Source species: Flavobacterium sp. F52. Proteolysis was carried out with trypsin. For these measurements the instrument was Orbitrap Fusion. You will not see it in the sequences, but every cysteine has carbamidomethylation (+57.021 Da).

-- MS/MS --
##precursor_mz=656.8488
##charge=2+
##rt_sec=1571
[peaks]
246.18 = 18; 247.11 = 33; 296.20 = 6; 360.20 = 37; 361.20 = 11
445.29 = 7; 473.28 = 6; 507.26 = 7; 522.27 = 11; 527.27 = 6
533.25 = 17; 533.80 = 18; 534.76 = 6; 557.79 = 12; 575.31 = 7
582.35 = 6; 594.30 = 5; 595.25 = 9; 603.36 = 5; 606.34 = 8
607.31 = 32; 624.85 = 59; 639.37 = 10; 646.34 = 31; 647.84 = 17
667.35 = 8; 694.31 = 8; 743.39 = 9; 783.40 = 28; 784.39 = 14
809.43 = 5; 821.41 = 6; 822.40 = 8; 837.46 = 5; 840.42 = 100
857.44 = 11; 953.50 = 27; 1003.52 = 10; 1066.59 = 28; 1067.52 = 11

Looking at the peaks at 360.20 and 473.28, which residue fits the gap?
The step is 113.08; leucine or isoleucine (L/I) has residue mass 113.08 and matches it.

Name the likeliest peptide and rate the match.
VM[Oxidation]LIGHLGDDVK, 99%

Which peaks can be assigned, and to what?
246.18 is y2 +VK, 361.20 is y3 +D, 533.25 is y5 +GD, 646.34 is y6 +L, 783.40 is y7 +H, 840.42 is y8 +G, 953.50 is y9 +I, 1066.59 is y10 +L, 533.80 is y10²⁺, 607.31 is y11²⁺ +M[Oxidation], 247.11 is b2 +VM[Oxidation], 360.20 is b3 +L, 473.28 is b4 +I, 667.35 is b6 +GH, 837.46 is b8 +LG, 1067.52 is b10 +DD, 822.40 is y8-H2O, 575.31 is y11-CH4SO²⁺, 296.20 is b3-CH4SO, 603.36 is b6-CH4SO, 1003.52 is b10-CH4SO, 445.29 is a4, 639.37 is a6, 624.85 is parent-CH4SO²⁺, 647.84 is parent-H2O²⁺

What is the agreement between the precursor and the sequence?
Calculated m/z: 656.8501; error: -2.0 ppm.

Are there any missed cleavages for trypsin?
Missed sites: 0.

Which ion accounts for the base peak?
That's y8 at m/z 840.42, in other words the last 8 residues (GHLGDDVK), charge 1+.

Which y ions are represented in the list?
y2, y3, y5, y6, y7, y8, y9, y10 and y11.